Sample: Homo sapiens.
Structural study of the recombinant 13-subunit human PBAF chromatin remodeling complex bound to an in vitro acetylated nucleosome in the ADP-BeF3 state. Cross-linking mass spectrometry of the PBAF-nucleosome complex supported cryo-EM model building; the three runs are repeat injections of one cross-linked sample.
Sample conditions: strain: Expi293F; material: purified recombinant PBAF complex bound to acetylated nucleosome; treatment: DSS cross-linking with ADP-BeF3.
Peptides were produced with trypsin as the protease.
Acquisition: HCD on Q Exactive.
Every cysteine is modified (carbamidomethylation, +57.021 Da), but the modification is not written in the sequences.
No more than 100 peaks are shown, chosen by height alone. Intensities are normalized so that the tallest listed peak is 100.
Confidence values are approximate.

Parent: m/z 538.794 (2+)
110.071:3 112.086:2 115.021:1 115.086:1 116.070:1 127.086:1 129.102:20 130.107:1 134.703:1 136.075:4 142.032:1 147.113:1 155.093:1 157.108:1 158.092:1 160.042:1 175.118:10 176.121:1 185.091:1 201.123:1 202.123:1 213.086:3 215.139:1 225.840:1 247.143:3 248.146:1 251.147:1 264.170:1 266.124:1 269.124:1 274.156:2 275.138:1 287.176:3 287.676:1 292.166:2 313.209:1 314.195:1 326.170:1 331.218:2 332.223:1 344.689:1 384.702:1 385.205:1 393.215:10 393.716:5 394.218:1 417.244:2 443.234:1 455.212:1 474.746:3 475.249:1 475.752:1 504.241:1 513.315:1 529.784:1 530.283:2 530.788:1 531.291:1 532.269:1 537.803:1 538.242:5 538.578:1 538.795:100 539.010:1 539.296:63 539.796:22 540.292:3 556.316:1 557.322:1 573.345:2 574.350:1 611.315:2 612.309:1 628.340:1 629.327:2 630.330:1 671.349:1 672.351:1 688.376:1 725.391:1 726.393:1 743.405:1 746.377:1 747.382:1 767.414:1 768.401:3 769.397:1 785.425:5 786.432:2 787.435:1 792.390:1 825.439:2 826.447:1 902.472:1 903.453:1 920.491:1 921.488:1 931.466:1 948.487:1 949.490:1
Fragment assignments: 175.118 = y1 +R; 331.218 = y2 +R; 573.345 = y4 +LE; 287.176 = y4^2; 688.376 = y5 +D; 344.689 = y5^2; 785.425 = y6 +P; 393.215 = y6^2; 948.487 = y7 +Y; 474.746 = y7^2; 292.166 = b2 +KY; 504.241 = b4 +PD; 746.377 = b6 +LE; 902.472 = b7 +R; 157.108 = y1-H2O; 158.092 = y1-NH3; 313.209 = y2-H2O; 314.195 = y2-NH3; 443.234 = y3-NH3; 556.316 = y4-NH3; 671.349 = y5-NH3; 767.414 = y6-H2O; 768.401 = y6-NH3; 384.702 = y6-NH3^2; 931.466 = y7-NH3; 274.156 = b2-H2O; 275.138 = b2-NH3; 264.170 = a2; 529.784 = p-H2O^2; 530.283 = p-NH3^2; 538.795 = p^2; 185.091 = PD-CO internal; 213.086 = PD internal; 326.170 = PDL internal; 455.212 = PDLE internal; 611.315 = PDLER internal; 112.086 = Imm-R-NH3; 136.075 = Imm-Y; 176.121 = y1 13C; 287.676 = y4^2 13C; 332.223 = y2 13C; 385.205 = y6-NH3^2 13C; 393.716 = y6^2 13C; 394.218 = y6^2 13C2; 475.249 = y7^2 13C; 475.752 = y7^2 13C2; 530.788 = p-NH3^2 13C; 531.291 = p-NH3^2 13C2; 539.296 = p^2 13C; 539.796 = p^2 13C2; 557.322 = y4-NH3 13C; 574.350 = y4 13C; 672.351 = y5-NH3 13C; 747.382 = b6 13C; 786.432 = y6 13C; 787.435 = y6 13C2; 949.490 = y7 13C
Leading candidate: KYPDLERR
How sure: 99%
Lower-ranked matches: none in contention
Chemical formula: C47H77N15O14 | Share of listed intensity explained: 82% | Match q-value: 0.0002 | From protein: PHD finger protein 10 (PHF10, Q8WUB8) | Location: 106-113 | Species: Homo sapiens | Residues whose order the peaks leave open: L5-E6